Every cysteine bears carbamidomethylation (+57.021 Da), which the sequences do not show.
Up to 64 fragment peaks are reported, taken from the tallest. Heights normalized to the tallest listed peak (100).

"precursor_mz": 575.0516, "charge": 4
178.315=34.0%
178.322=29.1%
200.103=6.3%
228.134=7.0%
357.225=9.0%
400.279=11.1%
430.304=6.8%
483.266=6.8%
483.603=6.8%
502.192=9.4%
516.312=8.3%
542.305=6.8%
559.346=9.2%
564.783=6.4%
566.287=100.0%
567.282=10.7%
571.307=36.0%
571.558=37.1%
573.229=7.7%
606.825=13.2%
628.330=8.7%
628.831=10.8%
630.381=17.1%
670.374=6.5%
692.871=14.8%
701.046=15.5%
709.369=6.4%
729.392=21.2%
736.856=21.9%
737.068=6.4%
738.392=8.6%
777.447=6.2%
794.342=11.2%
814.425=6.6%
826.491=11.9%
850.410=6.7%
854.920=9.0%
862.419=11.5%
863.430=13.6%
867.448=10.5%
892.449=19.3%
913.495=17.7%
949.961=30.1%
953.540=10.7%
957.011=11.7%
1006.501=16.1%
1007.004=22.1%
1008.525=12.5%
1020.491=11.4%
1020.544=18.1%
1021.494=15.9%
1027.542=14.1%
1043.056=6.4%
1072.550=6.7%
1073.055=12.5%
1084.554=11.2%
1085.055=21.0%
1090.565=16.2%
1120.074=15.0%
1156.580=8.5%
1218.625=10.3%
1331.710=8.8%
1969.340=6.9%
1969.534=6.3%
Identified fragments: 729.39 y13^2+, 400.28 z3 +LRK, 826.49 z7, 692.87 z12^2+, 1072.55 z20^2+, 1027.54 c10, 1156.58 c11 +E, 628.33 c12^2+ +V, 736.86 c14^2+ +CG, 892.45 c17^2+ +TPI, 949.96 c18^2+ +D, 1006.50 c19^2+ +L, 1084.55 c20^2+ +R, 571.31 y10-17^2+, 516.31 z4+1, 228.13 GGL internal, 628.83 c12^2+ isotope, 1007.00 c19^2+ isotope, 1073.06 z20^2+ isotope, 1085.06 c20^2+ isotope
Best candidate: HNPLSHPGGLEVCGTPIDLRK 99%
Elemental formula: C99H161N31O30S | Calculated monoisotopic mass: 2296.1746 Da | Bond coverage: 11 of 20 | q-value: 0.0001 | Neutral mass: 2296.177 Da | Order taken from the database: N2-G8, C13-G14, T15-I17

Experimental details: enzyme=trypsin. The peptide ions were fragmented by EThcD.